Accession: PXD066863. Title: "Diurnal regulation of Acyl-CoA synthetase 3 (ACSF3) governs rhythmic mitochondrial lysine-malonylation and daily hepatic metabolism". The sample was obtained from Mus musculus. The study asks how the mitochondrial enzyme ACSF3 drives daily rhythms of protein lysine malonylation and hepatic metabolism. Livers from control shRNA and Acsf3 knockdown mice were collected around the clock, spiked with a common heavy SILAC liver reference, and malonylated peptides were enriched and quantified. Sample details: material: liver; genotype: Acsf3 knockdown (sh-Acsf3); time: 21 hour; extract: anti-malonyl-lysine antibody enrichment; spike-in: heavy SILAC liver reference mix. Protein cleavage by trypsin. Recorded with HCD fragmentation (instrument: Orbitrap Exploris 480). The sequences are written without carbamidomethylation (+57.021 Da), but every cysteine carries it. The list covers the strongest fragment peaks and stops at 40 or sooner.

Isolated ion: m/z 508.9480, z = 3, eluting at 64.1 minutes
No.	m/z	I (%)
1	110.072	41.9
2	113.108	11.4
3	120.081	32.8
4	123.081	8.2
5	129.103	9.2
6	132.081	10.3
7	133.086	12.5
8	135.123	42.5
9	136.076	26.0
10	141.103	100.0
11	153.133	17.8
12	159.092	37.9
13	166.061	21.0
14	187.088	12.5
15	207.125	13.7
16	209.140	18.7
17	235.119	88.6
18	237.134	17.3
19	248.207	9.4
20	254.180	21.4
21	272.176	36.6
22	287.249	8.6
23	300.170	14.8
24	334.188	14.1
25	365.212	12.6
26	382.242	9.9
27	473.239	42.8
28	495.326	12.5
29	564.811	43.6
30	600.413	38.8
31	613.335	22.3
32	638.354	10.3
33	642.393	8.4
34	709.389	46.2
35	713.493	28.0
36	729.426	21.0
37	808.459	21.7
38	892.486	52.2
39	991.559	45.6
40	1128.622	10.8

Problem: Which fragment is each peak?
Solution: 153.133: y1, 254.180: y2, 382.242: y3, 495.326: y4, 642.393: y5, 729.426: y6, 365.212: y6(2+), 892.486: y7, 991.559: y8, 1128.622: y9, 564.811: y9(2+), 613.335: y10(2+), 300.170: b2, 135.123: y1-H2O, 272.176: a2, 207.125: internal PH-CO, 209.140: internal HV-CO, 235.119: internal PH, 237.134: internal HV, 334.188: internal PHV, 110.072: immonium H, 120.081: immonium F, 136.076: immonium Y, 159.092: immonium W

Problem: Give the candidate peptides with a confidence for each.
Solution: IWPHVYSFLQTK[Label:13C(6)], confident

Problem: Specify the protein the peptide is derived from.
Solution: GTP:AMP phosphotransferase AK3, mitochondrial (Ak3, Q9WTP7), residues 204 to 215.